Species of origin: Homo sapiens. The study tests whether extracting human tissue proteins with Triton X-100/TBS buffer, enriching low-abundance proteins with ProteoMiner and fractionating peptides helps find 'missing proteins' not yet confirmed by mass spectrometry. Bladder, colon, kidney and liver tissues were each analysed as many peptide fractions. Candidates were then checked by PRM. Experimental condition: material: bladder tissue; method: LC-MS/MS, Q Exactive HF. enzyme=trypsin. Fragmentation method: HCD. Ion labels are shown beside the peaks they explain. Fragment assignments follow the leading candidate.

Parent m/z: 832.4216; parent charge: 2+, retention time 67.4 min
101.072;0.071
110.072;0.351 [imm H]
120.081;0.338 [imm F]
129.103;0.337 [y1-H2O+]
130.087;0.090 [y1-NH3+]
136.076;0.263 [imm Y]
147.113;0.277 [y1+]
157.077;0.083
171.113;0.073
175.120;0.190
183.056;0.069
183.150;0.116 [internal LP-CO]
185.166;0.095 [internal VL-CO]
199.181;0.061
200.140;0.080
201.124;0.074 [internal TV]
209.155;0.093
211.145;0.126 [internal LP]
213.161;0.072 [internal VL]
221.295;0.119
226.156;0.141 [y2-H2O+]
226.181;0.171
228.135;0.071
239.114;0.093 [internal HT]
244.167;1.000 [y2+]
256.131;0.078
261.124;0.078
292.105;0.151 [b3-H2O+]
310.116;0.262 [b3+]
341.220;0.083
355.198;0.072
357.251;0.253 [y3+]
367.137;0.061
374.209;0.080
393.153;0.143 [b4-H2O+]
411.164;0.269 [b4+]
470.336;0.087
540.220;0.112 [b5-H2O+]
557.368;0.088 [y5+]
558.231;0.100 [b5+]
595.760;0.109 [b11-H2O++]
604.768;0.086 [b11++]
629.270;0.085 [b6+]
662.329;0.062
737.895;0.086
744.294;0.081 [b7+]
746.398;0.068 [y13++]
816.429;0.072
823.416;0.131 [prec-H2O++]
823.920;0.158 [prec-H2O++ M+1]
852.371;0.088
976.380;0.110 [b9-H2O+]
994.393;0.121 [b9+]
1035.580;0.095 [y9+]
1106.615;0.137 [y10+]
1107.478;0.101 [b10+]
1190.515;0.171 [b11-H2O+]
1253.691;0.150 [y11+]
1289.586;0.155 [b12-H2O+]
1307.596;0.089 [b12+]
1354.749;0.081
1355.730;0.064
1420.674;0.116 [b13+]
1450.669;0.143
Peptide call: GDHTFADSYITVLPK
P(correct): 0.99
Also possible: n/a
Elemental formula: C76H114N18O24; Cleavages seen: 12 of 14; Protein match: Membrane-associated phosphatidylinositol transfer protein 2 (PITPNM2, Q9BZ72); Residues: 1089-1103; Organism: Homo sapiens; Stretches of unproven order: G1-D2, S8-Y9